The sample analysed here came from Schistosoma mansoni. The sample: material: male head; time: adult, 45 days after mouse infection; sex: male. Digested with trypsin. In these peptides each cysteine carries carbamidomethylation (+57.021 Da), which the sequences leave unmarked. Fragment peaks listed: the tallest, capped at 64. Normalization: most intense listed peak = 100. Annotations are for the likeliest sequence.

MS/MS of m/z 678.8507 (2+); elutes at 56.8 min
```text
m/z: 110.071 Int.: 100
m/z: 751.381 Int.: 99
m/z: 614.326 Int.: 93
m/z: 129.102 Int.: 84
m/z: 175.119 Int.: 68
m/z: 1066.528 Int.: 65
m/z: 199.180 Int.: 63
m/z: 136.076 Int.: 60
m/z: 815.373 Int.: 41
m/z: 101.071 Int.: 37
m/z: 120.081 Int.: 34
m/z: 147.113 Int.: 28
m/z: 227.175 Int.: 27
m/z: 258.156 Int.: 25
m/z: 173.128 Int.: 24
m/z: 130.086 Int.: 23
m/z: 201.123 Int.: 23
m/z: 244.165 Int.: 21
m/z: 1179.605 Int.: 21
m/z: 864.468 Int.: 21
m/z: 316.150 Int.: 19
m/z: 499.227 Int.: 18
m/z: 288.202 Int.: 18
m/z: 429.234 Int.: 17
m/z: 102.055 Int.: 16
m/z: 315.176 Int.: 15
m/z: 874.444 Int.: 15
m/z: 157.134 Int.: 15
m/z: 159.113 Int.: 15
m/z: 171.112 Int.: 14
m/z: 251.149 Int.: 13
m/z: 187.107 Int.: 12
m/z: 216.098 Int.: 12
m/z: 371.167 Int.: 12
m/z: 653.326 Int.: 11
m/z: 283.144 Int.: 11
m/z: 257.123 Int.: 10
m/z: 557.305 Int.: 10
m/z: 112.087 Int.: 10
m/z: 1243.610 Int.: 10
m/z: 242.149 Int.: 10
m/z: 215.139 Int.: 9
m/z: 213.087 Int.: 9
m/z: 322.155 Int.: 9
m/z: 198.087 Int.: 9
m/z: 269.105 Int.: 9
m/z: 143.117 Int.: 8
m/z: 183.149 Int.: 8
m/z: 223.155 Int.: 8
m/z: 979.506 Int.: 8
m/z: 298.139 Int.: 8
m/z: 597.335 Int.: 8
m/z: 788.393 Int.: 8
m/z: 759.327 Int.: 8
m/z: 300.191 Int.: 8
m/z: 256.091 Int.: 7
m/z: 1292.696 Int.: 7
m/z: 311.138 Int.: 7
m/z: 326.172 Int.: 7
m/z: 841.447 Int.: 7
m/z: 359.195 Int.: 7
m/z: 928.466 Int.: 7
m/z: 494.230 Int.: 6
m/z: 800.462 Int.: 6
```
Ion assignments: 175.119 y1 +R, 322.155 y2 +M[Oxidation], 928.466 y8, 1243.610 y11 +LSD, 227.175 b2 +IL, 429.234 b4 +SD, 258.156 y2-CH4SO, 557.305 y5-CH4SO, 614.326 y6-CH4SO, 751.381 y7-CH4SO, 864.468 y8-CH4SO, 1066.528 y10-CH4SO, 1179.605 y11-CH4SO, 199.180 a2, 298.139 internal-LSD-H2O, 316.150 internal-LSD, 102.055 immonium E, 110.071 immonium H, 112.087 immonium R-NH3
Match: ILSDLHGGLEM[Oxidation]R, 0.99
PTMs: oxidation on M11
Monoisotopic mass: 1355.6867 Da
Bonds covered: 5 of 11
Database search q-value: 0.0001
Protein: Sh3-containing grb2-like protein 1 (Endophilin II) (A0A3Q0KKB5)
Residues: 235-246
Species: Schistosoma mansoni
Precursor neutral mass: 1355.687 Da
Residues whose order the peaks leave open: S3-D4, L5-E10